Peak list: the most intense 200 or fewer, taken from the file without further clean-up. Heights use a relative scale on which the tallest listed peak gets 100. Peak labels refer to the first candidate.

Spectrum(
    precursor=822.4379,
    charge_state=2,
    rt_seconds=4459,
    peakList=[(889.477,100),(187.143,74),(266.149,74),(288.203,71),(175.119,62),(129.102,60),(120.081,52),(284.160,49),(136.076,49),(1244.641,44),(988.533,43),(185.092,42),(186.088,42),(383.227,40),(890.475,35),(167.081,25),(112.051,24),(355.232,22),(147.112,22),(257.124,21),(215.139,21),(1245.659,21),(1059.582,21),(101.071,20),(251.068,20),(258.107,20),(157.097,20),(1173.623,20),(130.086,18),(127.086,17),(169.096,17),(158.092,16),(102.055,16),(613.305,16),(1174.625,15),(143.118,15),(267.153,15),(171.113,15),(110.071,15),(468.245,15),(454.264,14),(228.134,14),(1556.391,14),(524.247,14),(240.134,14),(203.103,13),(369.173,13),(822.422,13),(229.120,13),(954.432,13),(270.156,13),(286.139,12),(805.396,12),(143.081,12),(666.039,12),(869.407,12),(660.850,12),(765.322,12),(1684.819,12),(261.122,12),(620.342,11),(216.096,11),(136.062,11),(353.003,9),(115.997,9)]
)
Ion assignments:
m/z 175.119: y1 +R
m/z 288.203: y2 +L
m/z 889.477: y8
m/z 988.533: y9 +V
m/z 1059.582: y10 +A
m/z 1173.623: y11 +N
m/z 215.139: b2 +TI
m/z 158.092: y1-NH3
m/z 187.143: a2
m/z 257.124: int(GQA)
m/z 101.071: imm(Q)
m/z 890.475: y8 isotope
m/z 1174.625: y11 isotope
Possible identities:
1. TIGQANAVSNTALDLR | very high
Elemental formula: C68H118N22O25; Mass error: -1.6 ppm; Explained intensity: 32%; Cleavages seen: 7 of 15; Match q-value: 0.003; Source protein: Thylakoid lumenal 17.4 kDa protein, chloroplastic (D9Q98_006787, A0A9D4TIZ2); Location: 89-104; Organism: Chlorella vulgaris; Precursor neutral mass: 1642.861 Da; Specificity: one end was not made by the enzyme

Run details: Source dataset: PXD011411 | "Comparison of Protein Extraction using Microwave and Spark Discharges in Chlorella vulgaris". The specimen is from Chlorella vulgaris. The study compares protein extraction from the green alga Chlorella vulgaris by classical microwave treatment and by a self-developed spark discharge (plasma), and looks at protein modifications to judge which method is gentler. Proteins were recovered from the supernatant and the pellet, processed either directly after treatment or after 2 h incubation on ice. The sample: material: whole cells; treatment: spark discharge; extract: pellet; time: directly processed. Protease used: trypsin. The peptide ions were fragmented by HCD; the mass spectrometer was Q Exactive.